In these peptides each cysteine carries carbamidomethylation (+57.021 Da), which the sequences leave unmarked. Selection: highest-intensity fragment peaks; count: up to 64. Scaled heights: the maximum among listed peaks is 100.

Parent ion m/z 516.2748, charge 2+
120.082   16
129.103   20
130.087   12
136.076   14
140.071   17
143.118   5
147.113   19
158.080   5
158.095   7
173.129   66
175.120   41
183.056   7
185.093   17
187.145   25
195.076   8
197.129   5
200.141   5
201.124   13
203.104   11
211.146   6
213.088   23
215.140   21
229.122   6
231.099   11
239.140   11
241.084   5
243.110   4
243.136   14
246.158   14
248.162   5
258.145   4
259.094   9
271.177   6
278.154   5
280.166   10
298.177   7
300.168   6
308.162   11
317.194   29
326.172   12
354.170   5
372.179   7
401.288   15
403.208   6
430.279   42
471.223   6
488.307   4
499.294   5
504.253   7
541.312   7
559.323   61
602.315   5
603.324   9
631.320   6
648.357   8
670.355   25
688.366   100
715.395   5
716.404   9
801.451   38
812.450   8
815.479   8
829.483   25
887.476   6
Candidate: ETIEELAAR [0.99]
Calculated monoisotopic mass: 1030.5295 Da | Mass error: +5.4 ppm | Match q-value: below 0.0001 | Observed mass: 1030.535 Da
Annotated peaks: 688.366 = y6+; 559.323 = y5+; 430.279 = y4+; 175.120 = y1+; 801.451 = y7+; 317.194 = y3+; 187.145 = internal TI-CO; 670.355 = y6-H2O+; 213.088 = b2-H2O+; 215.140 = internal TI; 243.136 = internal IE; 246.158 = y2+; 326.172 = b3-H2O+; 231.099 = b2+; 203.104 = a2+; 280.166 = y5++; 259.094 = internal EE; 158.095 = y1-NH3+; 541.312 = y5-H2O+; 372.179 = internal IEE; 300.168 = y3-NH3+; 354.170 = internal IEE-H2O; 197.129 = internal TI-H2O; 241.084 = internal EE-H2O

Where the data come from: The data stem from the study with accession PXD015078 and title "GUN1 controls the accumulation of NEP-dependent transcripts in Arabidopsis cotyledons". Species of origin: Arabidopsis thaliana. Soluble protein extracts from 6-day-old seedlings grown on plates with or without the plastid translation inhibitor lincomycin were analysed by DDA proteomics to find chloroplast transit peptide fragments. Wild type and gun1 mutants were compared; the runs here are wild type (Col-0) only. The sample: strain: Col-0; genotype: wild type; material: seedlings (cotyledons); treatment: none (no lincomycin); time: 6 days after sowing; extract: soluble protein fraction. Protein cleavage by trypsin. The data come from Q Exactive.